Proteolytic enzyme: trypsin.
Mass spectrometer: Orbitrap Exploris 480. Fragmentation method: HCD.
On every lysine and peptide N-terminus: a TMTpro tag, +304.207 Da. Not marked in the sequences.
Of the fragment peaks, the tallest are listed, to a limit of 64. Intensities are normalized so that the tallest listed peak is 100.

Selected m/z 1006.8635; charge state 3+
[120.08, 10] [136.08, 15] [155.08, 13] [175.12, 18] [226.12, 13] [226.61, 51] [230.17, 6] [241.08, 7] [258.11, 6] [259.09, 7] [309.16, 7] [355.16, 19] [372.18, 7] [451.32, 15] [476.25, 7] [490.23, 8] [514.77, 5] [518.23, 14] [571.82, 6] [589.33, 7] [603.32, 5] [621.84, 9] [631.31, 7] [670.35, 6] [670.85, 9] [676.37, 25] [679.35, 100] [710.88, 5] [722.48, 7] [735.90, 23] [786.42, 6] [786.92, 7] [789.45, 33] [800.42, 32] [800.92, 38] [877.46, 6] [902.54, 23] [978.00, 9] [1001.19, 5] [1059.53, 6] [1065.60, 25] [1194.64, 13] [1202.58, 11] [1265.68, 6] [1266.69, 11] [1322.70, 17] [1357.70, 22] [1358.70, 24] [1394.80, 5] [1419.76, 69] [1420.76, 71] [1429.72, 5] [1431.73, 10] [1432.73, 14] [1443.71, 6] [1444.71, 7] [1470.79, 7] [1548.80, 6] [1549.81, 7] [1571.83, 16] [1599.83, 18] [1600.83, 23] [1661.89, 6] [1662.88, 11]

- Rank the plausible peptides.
  DRTSYTLTDLEPGAEYIISITAER
Match confidence: 99%

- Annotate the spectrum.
  b9++ = 679.35; y13 M+1 = 1420.76; y13 = 1419.76; b11++ M+1 = 800.92; y7 = 789.45; b11++ = 800.42; y6 = 676.37; y9 = 1065.60; b9 M+1 = 1358.70; b10++ = 735.90; y8 = 902.54; b11 M+1 = 1600.83; b9 = 1357.70; internal EPGA = 355.16; b11 = 1599.83; y1 = 175.12; y12 = 1322.70; a11 = 1571.83; immonium Y = 136.08; internal PGAEY = 518.23; internal PG = 155.08; internal PGA = 226.12; y10 = 1194.64; y15 M+1 = 1662.88; b8++ = 621.84; b9-H2O++ M+1 = 670.85; internal PGAEYI = 631.31; y5 = 589.33; y14 M+1 = 1549.81; y4 = 476.25; b10 = 1470.79; y11 = 1265.68; b13++ = 877.46; y15 = 1661.89; b9-H2O++ = 670.35; internal GAE = 258.11; y14 = 1548.80; b6++ = 514.77; p-NH3+++ = 1001.19

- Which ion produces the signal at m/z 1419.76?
  The peak at m/z 1419.76 is y13: the last 13 residues (PGAEYIISITAER), charge 1+.

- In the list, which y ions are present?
  y1, y4, y5, y6, y7, y8, y9, y10, y11, y12, y13, y14 and y15.

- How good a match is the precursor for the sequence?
  Error in ppm: +5.6 (calculated m/z 1006.8579).